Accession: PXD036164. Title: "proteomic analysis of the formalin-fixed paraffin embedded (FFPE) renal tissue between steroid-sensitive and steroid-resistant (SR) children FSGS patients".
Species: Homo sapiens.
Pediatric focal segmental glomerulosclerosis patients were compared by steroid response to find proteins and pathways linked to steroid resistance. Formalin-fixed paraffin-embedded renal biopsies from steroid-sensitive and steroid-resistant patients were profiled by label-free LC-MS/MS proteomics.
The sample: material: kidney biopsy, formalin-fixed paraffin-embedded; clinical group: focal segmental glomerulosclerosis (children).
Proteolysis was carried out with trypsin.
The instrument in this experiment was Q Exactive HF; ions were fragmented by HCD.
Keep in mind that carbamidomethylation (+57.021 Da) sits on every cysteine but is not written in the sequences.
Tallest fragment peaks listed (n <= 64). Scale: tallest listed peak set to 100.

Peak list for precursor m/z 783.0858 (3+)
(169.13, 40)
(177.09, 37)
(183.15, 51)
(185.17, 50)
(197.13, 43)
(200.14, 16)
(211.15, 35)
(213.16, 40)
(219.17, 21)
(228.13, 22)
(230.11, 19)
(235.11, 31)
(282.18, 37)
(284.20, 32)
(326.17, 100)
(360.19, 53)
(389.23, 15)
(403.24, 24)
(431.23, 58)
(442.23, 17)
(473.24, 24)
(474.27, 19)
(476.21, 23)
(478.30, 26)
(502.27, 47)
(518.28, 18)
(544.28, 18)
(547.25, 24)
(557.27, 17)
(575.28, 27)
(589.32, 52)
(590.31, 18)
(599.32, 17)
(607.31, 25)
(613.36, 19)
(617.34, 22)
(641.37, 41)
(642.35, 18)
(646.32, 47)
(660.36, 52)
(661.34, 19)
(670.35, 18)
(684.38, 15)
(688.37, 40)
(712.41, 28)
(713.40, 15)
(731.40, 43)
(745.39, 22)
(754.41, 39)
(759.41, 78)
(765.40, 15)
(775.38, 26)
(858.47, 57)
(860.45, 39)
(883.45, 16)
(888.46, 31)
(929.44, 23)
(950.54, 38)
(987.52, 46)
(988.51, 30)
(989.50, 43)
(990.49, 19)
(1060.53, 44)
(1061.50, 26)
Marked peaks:
177.09 → y2
607.31 → y6
213.16 → b2
284.20 → b3
688.37 → b7
759.41 → b8
858.47 → b9
987.52 → b10
230.11 → y3-H2O
599.32 → b6-H2O
185.17 → a2
282.18 → internal-PIA
326.17 → internal-VEP
360.19 → internal-PVY
431.23 → internal-APVY
473.24 → internal-PIDF
478.30 → internal-PIAPV
641.37 → internal-PIAPVY
Assignment: IVAFADAAVEPIDFPIAPVYAAS
Confidence: 90%
Mods: none | Formula: C112H167N23O32 | Calculated mass: 2346.2148 Da | Error: +8.9 ppm | Bonds covered: 8 of 22 | Measured neutral mass: 2346.236 Da | Residues the ladder does not order: I1-V2, F4-A7, P11-A17, P18-A21, A22-S23